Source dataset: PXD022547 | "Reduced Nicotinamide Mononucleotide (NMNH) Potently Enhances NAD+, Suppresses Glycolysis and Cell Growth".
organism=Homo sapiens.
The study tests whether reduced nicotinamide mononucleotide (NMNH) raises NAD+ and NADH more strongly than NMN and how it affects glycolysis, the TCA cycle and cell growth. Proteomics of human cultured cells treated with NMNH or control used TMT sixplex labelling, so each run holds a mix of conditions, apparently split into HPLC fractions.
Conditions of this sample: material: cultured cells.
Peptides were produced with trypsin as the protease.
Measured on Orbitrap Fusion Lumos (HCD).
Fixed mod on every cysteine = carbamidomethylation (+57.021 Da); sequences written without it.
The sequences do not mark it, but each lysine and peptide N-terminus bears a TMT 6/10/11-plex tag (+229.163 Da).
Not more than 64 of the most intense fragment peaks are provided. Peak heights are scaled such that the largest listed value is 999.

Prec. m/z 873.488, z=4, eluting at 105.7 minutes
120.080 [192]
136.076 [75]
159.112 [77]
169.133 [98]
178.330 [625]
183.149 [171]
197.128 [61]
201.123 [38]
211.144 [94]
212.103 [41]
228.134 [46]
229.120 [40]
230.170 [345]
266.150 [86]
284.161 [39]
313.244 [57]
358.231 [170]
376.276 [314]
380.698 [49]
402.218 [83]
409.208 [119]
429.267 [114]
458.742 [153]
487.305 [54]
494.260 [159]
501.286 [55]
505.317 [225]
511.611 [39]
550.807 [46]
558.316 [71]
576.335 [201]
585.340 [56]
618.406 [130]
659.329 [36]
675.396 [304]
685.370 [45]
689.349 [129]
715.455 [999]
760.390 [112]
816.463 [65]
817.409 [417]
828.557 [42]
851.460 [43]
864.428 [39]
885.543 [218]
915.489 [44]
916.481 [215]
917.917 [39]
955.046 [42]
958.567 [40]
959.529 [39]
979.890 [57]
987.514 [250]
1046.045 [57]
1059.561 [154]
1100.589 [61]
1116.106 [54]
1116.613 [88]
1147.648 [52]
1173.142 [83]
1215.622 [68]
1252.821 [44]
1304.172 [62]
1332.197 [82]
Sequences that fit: {"GDVGMAGVAIDTVEDTKILFDGIPLEK": "99%"}
Chemical formula: C148[13C]12H263N32[15N]3O48S
Bond coverage: 18 of 26
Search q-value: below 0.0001
Source protein: Methylmalonyl-CoA mutase, mitochondrial (MMUT, P22033)
Measured neutral mass: 3489.923 Da
Stretches of unproven order: G1-D2, T12-K17, F20-G22
Peak labels: 376.276 (y(1)) | 505.317 (y(2)) | 618.406 (y(3)) | 715.455 (y(4)) | 358.231 (y(4) 2+) | 1147.648 (y(8)) | 402.218 (b(2)) | 501.286 (b(3)) | 558.316 (b(4)) | 689.349 (b(5)) | 760.390 (b(6)) | 817.409 (b(7)) | 916.481 (b(8)) | 987.514 (b(9)) | 1100.589 (b(10)) | 1215.622 (b(11)) | 1059.561 (b(17) 2+) | 1116.106 (b(18) 2+) | 1332.197 (b(22) 2+) | 487.305 (y(2)-H2O) | 183.149 (int IP-CO) | 201.123 (int TV) | 211.144 (int IP) | 228.134 (int AGV) | 229.120 (int ID) | 120.080 (imm(F)) | 230.170 (whole tag) | 1116.613 (b(18) 2+ iso1)